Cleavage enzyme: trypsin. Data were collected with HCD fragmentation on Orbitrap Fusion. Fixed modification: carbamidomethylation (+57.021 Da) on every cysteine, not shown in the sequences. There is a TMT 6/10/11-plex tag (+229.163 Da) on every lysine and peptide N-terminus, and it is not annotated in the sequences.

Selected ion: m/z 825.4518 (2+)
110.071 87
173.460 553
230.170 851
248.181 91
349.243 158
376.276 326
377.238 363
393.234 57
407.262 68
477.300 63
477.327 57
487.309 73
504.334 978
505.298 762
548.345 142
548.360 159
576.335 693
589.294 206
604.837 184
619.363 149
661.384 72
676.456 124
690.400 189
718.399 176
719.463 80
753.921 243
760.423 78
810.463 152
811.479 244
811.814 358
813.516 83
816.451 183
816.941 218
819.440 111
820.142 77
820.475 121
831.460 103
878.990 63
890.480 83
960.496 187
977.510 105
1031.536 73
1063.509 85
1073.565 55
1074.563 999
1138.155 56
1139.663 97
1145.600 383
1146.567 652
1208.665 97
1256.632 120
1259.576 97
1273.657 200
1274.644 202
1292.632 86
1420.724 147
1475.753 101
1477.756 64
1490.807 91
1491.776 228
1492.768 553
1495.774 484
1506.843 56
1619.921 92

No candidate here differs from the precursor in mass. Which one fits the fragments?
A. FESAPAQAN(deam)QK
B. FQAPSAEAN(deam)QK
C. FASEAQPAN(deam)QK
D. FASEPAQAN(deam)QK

FQAPSAEAN(deam)QK, option B. Matched b and y ion counts: 10 for A, 18 for B, 10 for C and 10 for D.

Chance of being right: 0.99
Assignments: tag ion (230.170) | a1 (349.243) | y1 (376.276) | b1 (377.238) | a2 (477.300) | y2-NH3 (487.309) | y2 (504.334) | b2 (505.298) | a3 (548.345) | b3 (576.335) | y3 (619.363) | y4 (690.400) | b5 (760.423) | p-H2O²⁺ (816.451) | p-NH3²⁺ (816.941) | y5 (819.440) | b6 (831.460) | y6 (890.480) | b7 (960.496) | y7 (977.510) | b8 (1031.536) | y8 (1074.563) | y9 (1145.600) | b9 (1146.567) | y10 (1273.657)